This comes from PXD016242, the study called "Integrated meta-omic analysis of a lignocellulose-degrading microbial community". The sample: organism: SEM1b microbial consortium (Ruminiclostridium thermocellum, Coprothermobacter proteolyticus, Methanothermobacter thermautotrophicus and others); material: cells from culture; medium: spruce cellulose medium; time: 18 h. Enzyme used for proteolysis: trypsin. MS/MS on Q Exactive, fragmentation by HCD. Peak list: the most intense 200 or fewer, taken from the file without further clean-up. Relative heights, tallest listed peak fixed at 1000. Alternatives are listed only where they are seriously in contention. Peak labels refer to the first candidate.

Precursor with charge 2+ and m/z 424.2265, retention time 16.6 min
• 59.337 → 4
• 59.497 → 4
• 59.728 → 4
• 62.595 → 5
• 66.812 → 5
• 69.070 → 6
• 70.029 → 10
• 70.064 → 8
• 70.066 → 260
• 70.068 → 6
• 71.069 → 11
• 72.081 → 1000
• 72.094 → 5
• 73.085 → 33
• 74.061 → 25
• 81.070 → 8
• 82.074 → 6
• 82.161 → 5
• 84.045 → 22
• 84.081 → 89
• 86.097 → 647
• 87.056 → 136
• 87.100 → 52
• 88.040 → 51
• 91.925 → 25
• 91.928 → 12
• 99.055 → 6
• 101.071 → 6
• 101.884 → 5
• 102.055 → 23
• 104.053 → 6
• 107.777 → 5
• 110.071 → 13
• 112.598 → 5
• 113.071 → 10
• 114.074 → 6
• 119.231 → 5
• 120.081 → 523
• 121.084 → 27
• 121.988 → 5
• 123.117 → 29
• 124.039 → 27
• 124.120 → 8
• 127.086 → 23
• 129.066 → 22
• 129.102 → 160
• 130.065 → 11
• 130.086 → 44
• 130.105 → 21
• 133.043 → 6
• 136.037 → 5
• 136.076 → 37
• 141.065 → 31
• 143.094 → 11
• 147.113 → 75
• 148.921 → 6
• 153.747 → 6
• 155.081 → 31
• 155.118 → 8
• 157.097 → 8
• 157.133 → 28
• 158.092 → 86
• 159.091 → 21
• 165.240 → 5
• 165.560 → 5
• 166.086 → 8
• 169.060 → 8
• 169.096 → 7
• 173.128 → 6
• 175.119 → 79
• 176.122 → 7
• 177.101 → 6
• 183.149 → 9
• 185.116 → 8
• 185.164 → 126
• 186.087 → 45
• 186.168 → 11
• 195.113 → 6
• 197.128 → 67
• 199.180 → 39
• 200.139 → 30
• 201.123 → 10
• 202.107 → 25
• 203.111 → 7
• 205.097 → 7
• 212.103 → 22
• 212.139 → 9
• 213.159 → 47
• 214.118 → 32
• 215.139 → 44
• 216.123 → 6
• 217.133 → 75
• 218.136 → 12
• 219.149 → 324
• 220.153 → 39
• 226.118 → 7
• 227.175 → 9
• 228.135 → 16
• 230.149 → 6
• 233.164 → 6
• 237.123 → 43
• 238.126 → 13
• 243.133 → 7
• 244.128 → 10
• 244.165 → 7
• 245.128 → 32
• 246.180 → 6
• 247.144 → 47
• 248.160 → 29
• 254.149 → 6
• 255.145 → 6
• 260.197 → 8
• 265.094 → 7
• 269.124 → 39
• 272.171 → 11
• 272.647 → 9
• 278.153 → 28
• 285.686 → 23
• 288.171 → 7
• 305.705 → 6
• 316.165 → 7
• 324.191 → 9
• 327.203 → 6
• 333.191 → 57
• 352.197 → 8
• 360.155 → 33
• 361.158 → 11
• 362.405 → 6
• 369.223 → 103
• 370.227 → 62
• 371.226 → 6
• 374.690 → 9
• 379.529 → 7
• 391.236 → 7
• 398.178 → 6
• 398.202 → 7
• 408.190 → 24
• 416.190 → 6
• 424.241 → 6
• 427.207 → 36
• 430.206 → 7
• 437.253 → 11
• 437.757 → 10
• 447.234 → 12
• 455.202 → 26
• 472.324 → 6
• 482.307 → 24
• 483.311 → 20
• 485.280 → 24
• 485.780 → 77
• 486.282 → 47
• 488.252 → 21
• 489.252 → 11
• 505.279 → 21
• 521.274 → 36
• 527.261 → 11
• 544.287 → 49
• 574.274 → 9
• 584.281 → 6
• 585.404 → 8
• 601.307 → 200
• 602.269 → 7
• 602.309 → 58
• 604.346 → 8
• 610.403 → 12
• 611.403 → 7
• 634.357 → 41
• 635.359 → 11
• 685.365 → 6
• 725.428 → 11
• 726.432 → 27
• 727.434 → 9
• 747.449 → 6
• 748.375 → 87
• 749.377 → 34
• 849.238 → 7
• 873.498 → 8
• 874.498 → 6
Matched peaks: 147.113 = y1 | 333.191 = y2 | 447.234 = y3 | 544.287 = y4 | 272.647 = y4^2 | 601.307 = y5 | 748.375 = y6 | 374.690 = y6^2 | 247.144 = b2 | 129.102 = y1-H2O | 130.086 = y1-NH3 | 316.165 = y2-NH3 | 430.206 = y3-NH3 | 527.261 = y4-NH3 | 584.281 = y5-NH3 | 219.149 = a2 | 127.086 = internal GP-CO | 155.081 = internal GP | 177.101 = internal FG-CO | 205.097 = internal FG | 212.103 = internal PN | 269.124 = internal GPN | 398.178 = internal PNW | 416.190 = internal FGPN | 455.202 = internal GPNW | 70.066 = imm. P | 72.081 = imm. V | 84.081 = imm. K-NH3 | 87.056 = imm. N | 120.081 = imm. F | 159.091 = imm. W | 71.069 = imm. P 13C | 73.085 = imm. V 13C | 121.084 = imm. F 13C | 130.105 = y1-H2O 13C | 220.153 = a2 13C | 602.309 = y5 13C | 749.377 = y6 13C
Top hit: VFGPNWK 99%
Molecular formula: C42H58N10O9
Mass error: -0.4 ppm
Share of listed intensity explained: 53%
Backbone bonds with an ion: 6 of 6
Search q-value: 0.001
From protein: Conserved carboxylase domain protein (COPRO5265_0414, B5Y7N3)
Protein's organism: Coprothermobacter proteolyticus
Precursor neutral mass: 846.438 Da
Order not shown by the fragments: none
Looks chimeric with: NAIPFDKLPPR, 3+, precursor 423.24. Ions: 175.119 = y1 | 186.087 = b2 | 272.171 = y2 | 369.223 = y3 | 482.307 = y4 | 610.403 = y5 | 725.428 = y6